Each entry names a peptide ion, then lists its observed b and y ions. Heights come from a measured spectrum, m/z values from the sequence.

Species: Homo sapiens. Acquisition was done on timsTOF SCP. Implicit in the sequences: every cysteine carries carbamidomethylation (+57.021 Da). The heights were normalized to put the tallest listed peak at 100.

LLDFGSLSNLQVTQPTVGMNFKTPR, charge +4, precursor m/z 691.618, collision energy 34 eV
342.202 | 100 [b3]
501.314 | 73 [y4]
525.282 | 62 [y9(2+)]
575.805 | 37 [y10(2+)]
624.332 | 82 [y11(2+)]
633.324 | 29 [b6]
688.361 | 82 [y12(2+)]
762.426 | 63 [y6]
833.440 | 12 [b8]
950.488 | 52 [y8]
1049.556 | 71 [y9]
1150.604 | 56 [y10]
1247.656 | 25 [y11]

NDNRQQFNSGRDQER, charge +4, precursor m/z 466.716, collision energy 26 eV
304.162 | 48 [y2]
378.673 | 34 [b6(2+)]
380.688 | 45 [y6(2+)]
424.204 | 37 [y7(2+)]
432.220 | 62 [y3]
481.226 | 100 [y8(2+)]
500.221 | 29 [b4]
547.247 | 49 [y4]
554.760 | 69 [y9(2+)]
618.789 | 28 [y10(2+)]
628.280 | 22 [b5]
847.402 | 38 [y7]

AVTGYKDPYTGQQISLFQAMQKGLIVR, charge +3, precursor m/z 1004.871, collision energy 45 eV
329.182 | 100 [b4]
387.271 | 76 [y3]
492.245 | 42 [b5]
508.308 | 71 [y9(2+)]
557.377 | 9 [y5]
685.472 | 65 [y6]
735.367 | 55 [b7]
745.929 | 51 [y13(2+)]
813.531 | 21 [y7]
866.501 | 61 [y15(2+)]
944.571 | 69 [y8]
959.041 | 34 [y17(2+)]
1009.564 | 27 [y18(2+)]
1015.608 | 41 [y9]
1139.622 | 23 [y20(2+)]
1290.735 | 32 [y11]